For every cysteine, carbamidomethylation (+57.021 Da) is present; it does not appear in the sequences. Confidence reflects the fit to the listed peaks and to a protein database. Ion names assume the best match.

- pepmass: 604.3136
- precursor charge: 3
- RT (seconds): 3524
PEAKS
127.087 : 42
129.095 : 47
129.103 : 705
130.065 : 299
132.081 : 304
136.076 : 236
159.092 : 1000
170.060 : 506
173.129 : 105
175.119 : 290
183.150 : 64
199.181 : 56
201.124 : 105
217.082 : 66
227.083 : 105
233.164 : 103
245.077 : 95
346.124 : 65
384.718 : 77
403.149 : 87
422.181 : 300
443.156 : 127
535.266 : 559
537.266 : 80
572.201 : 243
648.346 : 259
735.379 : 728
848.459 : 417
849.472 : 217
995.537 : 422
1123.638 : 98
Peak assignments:
- 159.092: immonium W
- 173.129: int LS-CO
- 175.119: y1
- 201.124: int LS
- 217.082: int TD
- 245.077: int DE
- 346.124: int TDE
- 403.149: int GTDE
- 422.181: y3
- 535.266: y4
- 648.346: y5
- 735.379: y6
- 848.459: y7
- 995.537: y8
- 1123.638: y9
Putative peptide: WGTDEVKFLSILCSR, probability 99%
Modified residues: only the fixed ones | Monoisotopic mass: 1809.9084 Da | Share of listed intensity explained: 59% | Bond coverage: 8 of 14 | Protein match: Annexin A4 (Anxa4, P97429) | Protein positions: 186-200 | Organism: Mus musculus | Precursor neutral mass: 1809.919 Da | Residues whose order the peaks leave open: W1-V6, C13-S14

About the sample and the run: The sample was obtained from Mus musculus. Sample conditions: strain: GAN-KP gastric cancer cells; material: extracellular vesicles from conditioned medium. Protein cleavage by trypsin. Which instrument? Q Exactive.